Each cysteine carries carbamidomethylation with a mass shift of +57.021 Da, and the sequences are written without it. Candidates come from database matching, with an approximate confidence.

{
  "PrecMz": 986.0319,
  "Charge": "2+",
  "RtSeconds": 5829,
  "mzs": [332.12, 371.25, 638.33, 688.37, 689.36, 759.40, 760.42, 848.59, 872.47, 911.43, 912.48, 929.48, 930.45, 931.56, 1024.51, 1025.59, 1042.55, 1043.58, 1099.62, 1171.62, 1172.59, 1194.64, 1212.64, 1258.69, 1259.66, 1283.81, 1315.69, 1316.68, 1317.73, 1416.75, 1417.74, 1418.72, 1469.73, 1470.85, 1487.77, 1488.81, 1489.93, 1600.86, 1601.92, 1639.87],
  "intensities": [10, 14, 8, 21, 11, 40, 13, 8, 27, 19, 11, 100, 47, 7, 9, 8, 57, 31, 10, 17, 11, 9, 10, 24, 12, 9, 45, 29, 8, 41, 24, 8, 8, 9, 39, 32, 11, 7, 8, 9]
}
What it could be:
1) WALIATGSELGLANEIANK: 99%
PTMs: none; Calculated monoisotopic mass: 1970.0473 Da; Matched intensity: 92%; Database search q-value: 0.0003; Measured neutral mass: 1970.049 Da; Order not shown by the fragments: W1-L3, N14-I16, A17-K19
Identified fragments: 929.48 y9 | 1042.55 y10 | 930.45 y9 13C | 1315.69 y13 | 1416.75 y14 | 759.40 y7 | 1487.77 y15 | 1488.81 y15 13C | 1043.58 y10 13C | 1316.68 y13 13C | 872.47 y8 | 1417.74 y14 13C | 1258.69 y12 | 688.37 y6 | 911.43 b9-H2O | 1171.62 y11 | 371.25 b3 | 760.42 y7 13C | 1259.66 y12 13C | 689.36 y6 13C | 1172.59 y11 13C | 1212.64 b12 | 1099.62 b11 | 332.12 y3 | 1639.87 b16 | 1283.81 b13 | 1194.64 b12-H2O | 1024.51 b10-H2O | 638.33 b6-H2O | 1601.92 y16 13C | 848.59 y17-H2O++ | 1469.73 y15-H2O | 1600.86 y16

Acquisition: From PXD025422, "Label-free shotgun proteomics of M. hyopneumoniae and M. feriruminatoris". Organisms in this study: Mesomycoplasma hyopneumoniae 232 and Mycoplasma feriruminatoris. Sample conditions: strain: 232; material: cells; medium: Hayflick medium without glucose with 0.5% sodium pyruvate; time: 48 h growth. Digestion: trypsin. Fragmentation by CID; spectra measured on LTQ Orbitrap Velos. Expect fragment mass errors of up to 0.5 m/z.